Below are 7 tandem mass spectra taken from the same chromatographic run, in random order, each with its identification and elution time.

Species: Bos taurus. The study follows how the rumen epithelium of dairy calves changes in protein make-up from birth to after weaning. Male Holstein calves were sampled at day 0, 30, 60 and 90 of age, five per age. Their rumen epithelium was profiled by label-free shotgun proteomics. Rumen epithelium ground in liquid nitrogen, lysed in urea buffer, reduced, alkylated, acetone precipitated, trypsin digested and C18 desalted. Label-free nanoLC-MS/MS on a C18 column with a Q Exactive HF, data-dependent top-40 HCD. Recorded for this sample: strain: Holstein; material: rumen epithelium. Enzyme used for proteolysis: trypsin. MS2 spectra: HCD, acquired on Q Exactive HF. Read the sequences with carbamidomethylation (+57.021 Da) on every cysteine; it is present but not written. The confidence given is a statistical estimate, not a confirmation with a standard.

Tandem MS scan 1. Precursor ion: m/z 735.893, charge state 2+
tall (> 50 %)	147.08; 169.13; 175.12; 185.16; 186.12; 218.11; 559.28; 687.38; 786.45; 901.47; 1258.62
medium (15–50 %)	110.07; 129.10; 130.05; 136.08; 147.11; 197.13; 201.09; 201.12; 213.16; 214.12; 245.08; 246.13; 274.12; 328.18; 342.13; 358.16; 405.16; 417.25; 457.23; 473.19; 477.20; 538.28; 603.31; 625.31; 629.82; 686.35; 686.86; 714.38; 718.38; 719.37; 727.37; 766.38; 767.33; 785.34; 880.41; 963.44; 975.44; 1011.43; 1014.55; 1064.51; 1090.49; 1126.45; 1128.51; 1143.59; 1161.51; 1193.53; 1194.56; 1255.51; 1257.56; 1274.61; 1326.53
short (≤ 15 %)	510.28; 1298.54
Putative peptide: VIDELDVKPEGTR, probability 99%
Peaks accounted for: 175.12: y1 | 185.16: a2 | 213.16: b2 | 328.18: b3 | 358.16: internal IDE | 457.23: b4 | 473.19: internal DELD | 559.28: y5 | 629.82: y11++ | 686.35: y12++ | 687.38: y6 | 786.45: y7 | 901.47: y8 | 1014.55: y9 | 1143.59: y10 | 1258.62: y11
Another precursor seems to contribute: LTWHSCPEDEAQ (2+, m/z 736.81): 147.08: y1 | 218.11: y2 | 538.28: b4 | 625.31: b5 | 785.34: b6 | 1011.43: b8
RT (min): 23.6

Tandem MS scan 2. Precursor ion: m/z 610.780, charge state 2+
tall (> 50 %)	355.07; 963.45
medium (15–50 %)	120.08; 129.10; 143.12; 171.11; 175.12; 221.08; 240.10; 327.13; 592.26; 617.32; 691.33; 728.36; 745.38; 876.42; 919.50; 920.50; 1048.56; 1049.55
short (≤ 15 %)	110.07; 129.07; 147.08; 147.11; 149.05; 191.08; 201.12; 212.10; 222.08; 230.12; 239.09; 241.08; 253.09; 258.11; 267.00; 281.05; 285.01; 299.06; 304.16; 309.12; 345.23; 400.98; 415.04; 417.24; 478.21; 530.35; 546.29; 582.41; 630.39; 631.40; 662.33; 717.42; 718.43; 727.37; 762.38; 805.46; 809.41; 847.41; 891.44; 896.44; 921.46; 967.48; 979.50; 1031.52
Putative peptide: EQSMQAELER, probability 99%
Peaks accounted for: 175.12: y1 | 240.10: b2-H2O | 241.08: b2-NH3 | 258.11: b2 | 304.16: y2 | 327.13: b3-H2O | 417.24: y3 | 546.29: y4 | 617.32: y5 | 727.37: y6-H2O | 728.36: y6-NH3 | 745.38: y6 | 876.42: y7 | 963.45: y8
RT (min): 20.1

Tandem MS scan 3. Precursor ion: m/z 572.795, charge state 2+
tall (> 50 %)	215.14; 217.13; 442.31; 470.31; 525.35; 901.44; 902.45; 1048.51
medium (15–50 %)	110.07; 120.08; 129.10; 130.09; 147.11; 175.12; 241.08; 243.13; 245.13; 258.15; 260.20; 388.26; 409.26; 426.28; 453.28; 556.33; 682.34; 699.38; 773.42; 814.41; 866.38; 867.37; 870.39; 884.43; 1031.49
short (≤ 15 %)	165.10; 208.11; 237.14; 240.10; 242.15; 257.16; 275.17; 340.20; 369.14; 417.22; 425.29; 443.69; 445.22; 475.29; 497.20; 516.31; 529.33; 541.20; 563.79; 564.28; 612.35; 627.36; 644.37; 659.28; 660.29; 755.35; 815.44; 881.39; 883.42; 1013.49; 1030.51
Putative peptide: LEEEQQLQK, probability 99%
Peaks accounted for: 129.10: y1-H2O | 130.09: y1-NH3 | 147.11: y1 | 215.14: a2 | 243.13: b2 | 257.16: y2-H2O | 258.15: y2-NH3 | 275.17: y2 | 388.26: y3 | 516.31: y4 | 563.79: precursor-H2O++ | 564.28: precursor-NH3++ | 627.36: y5-NH3 | 644.37: y5 | 773.42: y6 | 902.45: y7 | 1013.49: y8-H2O | 1031.49: y8
RT (min): 12.5

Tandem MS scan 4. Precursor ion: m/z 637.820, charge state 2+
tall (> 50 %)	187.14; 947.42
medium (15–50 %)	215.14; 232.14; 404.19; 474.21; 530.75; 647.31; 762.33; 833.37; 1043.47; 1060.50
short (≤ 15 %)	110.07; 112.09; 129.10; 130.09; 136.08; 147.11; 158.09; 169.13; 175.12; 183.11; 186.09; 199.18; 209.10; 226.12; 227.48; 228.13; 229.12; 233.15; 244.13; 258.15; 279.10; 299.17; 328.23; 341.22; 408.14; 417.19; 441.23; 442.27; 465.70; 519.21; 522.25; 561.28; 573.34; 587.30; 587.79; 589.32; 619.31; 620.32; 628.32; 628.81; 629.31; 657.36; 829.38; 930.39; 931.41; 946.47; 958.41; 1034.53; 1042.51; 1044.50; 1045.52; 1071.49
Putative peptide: TIINADKDGDGR, probability 99%
Peaks accounted for: 112.09: immonium R-NH3 | 158.09: y1-NH3 | 175.12: y1 | 186.09: internal NA | 187.14: a2 | 215.14: b2 | 228.13: internal IN | 232.14: y2 | 328.23: b3 | 341.22: internal IIN | 404.19: y4 | 417.19: y8++ | 442.27: b4 | 474.21: y9++ | 519.21: y5 | 522.25: b10++ | 530.75: y10++ | 628.81: precursor-H2O++ | 629.31: precursor-NH3++ | 647.31: y6 | 762.33: y7 | 833.37: y8 | 930.39: y9-NH3 | 947.42: y9 | 1043.47: y10-NH3 | 1060.50: y10
RT (min): 10.5

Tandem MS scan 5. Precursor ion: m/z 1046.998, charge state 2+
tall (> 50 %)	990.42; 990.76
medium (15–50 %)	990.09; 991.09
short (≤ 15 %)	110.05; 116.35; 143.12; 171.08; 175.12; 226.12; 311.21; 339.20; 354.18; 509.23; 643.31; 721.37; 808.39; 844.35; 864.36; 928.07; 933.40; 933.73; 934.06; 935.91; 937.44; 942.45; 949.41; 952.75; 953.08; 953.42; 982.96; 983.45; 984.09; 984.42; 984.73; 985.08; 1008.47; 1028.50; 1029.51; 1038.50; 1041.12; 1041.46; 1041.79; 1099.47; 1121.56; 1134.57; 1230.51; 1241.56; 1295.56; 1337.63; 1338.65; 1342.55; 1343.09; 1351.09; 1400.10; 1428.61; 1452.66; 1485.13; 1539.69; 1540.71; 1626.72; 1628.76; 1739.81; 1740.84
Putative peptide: GAPGALSSDSELAESPYSQAR, probability 99%
Peaks accounted for: 175.12: y1 | 226.12: b3 | 354.18: b5 | 721.37: y6 | 808.39: y7 | 937.44: y8 | 982.96: y19++ | 1008.47: y9 | 1121.56: y10 | 1337.63: y12 | 1452.66: y13 | 1539.69: y14 | 1540.71: y14 13C | 1626.72: y15 | 1739.81: y16
RT (min): 33.0

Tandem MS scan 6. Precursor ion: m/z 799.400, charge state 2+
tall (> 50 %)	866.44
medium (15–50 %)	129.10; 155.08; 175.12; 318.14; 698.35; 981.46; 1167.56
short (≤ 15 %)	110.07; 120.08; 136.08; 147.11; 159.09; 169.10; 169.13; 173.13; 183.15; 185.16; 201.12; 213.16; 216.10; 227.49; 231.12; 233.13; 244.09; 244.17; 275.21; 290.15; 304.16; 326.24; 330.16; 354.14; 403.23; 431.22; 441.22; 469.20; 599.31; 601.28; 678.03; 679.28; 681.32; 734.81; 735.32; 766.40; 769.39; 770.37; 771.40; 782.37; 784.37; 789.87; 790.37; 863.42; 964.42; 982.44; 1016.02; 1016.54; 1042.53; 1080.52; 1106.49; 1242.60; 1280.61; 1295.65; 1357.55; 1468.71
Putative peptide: GPYLSVDPAPPAEER, probability 99%
Peaks accounted for: 136.08: immonium Y | 155.08: b2 | 169.10: internal PA | 173.13: internal LS-CO | 175.12: y1 | 201.12: internal LS | 290.15: a3 | 304.16: y2 | 318.14: b3 | 431.22: b4 | 599.31: b6-H2O | 681.32: y6-NH3 | 698.35: y6 | 769.39: y7 | 866.44: y8 | 964.42: y9-NH3 | 981.46: y9 | 1080.52: y10 | 1167.56: y11
RT (min): 32.4

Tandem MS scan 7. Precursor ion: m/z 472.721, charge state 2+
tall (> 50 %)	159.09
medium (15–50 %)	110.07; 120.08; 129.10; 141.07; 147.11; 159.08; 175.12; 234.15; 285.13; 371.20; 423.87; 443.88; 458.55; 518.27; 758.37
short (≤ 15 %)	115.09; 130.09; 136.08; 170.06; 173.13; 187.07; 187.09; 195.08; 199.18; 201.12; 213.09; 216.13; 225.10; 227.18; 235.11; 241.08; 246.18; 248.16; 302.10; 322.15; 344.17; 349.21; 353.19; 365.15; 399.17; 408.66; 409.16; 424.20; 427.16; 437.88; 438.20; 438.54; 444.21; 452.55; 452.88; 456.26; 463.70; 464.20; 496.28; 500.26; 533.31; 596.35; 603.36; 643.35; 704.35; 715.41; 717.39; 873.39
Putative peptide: ADDFFTTK, probability 99%
Peaks accounted for: 120.08: immonium F | 129.10: y1-H2O | 130.09: y1-NH3 | 147.11: y1 | 159.08: a2 | 187.07: b2 | 248.16: y2 | 302.10: b3 | 349.21: y3 | 464.20: precursor-NH3++ | 496.28: y4 | 643.35: y5 | 758.37: y6 | 873.39: y7
RT (min): 27.5